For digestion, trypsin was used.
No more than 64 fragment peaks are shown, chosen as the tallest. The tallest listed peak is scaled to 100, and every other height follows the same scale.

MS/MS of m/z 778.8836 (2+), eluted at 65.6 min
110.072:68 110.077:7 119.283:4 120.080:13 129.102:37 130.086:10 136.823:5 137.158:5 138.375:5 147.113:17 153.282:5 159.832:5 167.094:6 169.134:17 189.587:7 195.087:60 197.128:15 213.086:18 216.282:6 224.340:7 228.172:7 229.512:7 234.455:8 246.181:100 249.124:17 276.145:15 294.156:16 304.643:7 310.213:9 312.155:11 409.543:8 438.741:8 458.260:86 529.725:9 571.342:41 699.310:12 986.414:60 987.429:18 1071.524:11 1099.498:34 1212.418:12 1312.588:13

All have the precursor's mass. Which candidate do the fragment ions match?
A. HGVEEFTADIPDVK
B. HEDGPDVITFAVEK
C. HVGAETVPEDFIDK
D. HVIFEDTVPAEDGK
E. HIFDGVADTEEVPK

The peptide is HGVEEFTADIPDVK (A). Matched b and y ion counts: 9 for A, 1 for B, 2 for C, 1 for D and 1 for E.

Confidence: high, 99%
Labelled peaks:
y1: 147.11
y2: 246.18
y4: 458.26
y5: 571.34
b2: 195.09
b3: 294.16
b6: 699.31
b9: 986.41
b10: 1099.50
y1-H2O: 129.10
y1-NH3: 130.09
y2-H2O: 228.17
b3-H2O: 276.15
a2: 167.09
int. PD: 213.09
int. FT: 249.12
int. PDV: 312.16
imm(H): 110.07
imm(F): 120.08